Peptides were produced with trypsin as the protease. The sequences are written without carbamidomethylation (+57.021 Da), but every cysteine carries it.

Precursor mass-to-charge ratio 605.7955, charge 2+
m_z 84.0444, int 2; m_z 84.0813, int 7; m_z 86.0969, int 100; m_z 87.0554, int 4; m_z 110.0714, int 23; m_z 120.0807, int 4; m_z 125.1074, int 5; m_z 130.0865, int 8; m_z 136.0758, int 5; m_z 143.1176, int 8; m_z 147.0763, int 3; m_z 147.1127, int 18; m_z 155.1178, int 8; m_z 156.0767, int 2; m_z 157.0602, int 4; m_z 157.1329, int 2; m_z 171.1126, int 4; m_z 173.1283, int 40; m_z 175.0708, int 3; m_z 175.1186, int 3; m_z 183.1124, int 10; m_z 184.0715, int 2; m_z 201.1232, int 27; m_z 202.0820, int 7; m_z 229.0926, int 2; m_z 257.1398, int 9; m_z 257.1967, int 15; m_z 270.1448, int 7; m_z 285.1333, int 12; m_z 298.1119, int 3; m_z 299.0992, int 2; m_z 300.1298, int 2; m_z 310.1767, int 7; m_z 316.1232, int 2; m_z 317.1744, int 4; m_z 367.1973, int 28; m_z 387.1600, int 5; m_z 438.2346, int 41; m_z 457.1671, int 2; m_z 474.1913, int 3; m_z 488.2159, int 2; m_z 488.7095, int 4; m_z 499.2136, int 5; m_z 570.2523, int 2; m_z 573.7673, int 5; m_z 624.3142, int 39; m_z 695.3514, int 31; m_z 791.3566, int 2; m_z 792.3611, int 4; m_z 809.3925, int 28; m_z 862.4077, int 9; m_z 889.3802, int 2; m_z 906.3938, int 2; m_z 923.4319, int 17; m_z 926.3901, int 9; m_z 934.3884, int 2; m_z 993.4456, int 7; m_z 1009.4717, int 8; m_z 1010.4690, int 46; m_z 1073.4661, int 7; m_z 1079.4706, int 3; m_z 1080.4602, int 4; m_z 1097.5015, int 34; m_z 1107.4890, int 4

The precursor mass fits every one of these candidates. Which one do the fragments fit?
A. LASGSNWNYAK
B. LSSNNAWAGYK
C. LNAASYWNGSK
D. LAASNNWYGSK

It is B, LSSNNAWAGYK.

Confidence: 0.99
Peak labels:
84.0813: Imm-K-NH3
86.0969: Imm-L/I
87.0554: Imm-N
130.0865: y1-NH3
136.0758: Imm-Y
147.0763: SS-CO internal
147.1127: y1
157.0602: SS-H2O internal
173.1283: a2
175.0708: SS internal
183.1124: b2-H2O
184.0715: SN-H2O internal
201.1232: b2
202.0820: SN internal
229.0926: NN internal
270.1448: b3-H2O
298.1119: SNN-H2O internal
300.1298: NNA internal
310.1767: y2
316.1232: SNN internal
367.1973: y3
387.1600: SNNA internal
438.2346: y4
499.2136: b5-NH3
570.2523: b6-NH3
624.3142: y5
695.3514: y6
792.3611: y7-NH3
809.3925: y7
923.4319: y8
993.4456: y9-NH3
1010.4690: y9
1097.5015: y10